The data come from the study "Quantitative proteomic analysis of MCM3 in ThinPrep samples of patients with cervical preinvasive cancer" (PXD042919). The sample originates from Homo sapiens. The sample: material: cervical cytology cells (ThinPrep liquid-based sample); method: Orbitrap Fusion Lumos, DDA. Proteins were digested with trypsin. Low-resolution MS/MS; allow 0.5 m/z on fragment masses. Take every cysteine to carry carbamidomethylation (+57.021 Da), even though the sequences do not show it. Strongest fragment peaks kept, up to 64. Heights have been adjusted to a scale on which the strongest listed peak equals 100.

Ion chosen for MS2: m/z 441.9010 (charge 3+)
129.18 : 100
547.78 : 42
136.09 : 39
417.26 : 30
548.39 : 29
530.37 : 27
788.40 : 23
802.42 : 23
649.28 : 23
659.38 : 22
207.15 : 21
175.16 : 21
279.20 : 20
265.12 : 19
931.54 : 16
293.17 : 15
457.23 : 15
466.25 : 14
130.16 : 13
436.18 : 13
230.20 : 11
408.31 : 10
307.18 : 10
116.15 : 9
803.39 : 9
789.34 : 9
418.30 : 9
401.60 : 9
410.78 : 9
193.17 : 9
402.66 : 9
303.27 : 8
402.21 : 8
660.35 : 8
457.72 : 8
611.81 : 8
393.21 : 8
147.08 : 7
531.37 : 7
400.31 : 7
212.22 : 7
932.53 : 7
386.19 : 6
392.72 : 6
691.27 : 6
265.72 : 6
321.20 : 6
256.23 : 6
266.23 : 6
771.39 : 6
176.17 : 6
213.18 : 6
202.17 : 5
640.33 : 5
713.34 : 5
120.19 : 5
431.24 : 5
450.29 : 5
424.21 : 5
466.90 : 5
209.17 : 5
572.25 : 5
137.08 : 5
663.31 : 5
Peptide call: TKYEE[+14.0157]EINKR
Estimated probability: 0.55
Also possible: TKYE[+14.0157]EEINKR, probability 0.30
Same sequence; the site is what is uncertain.
From protein: Keratin, type II cytoskeletal 4 (KRT4, P19013)
Position in protein: 225-234
Taxon: Homo sapiens
Neutral mass: 1322.681 Da
Peak assignments (top candidate):
175.16	y1 +R
303.27	y2 +K
417.26	y3 +N
209.17	y3 2+
530.37	y4 +I
265.72	y4 2+
659.38	y5 +E
802.42	y6 +E[+14.0157]
931.54	y7 +E
466.25	y7 2+
547.78	y8 2+ +Y
611.81	y9 2+ +K
408.31	y9 3+
230.20	b2 +TK
393.21	b3 +Y
400.31	y3-NH3
321.20	y5-H2O 2+
392.72	y6-H2O 2+
457.23	y7-H2O 2+
212.22	b2-H2O
202.17	a2
436.18	precursor-H2O 3+
136.09	immonium Y
418.30	y3 isotope
531.37	y4 isotope
660.35	y5 isotope
803.39	y6 isotope
932.53	y7 isotope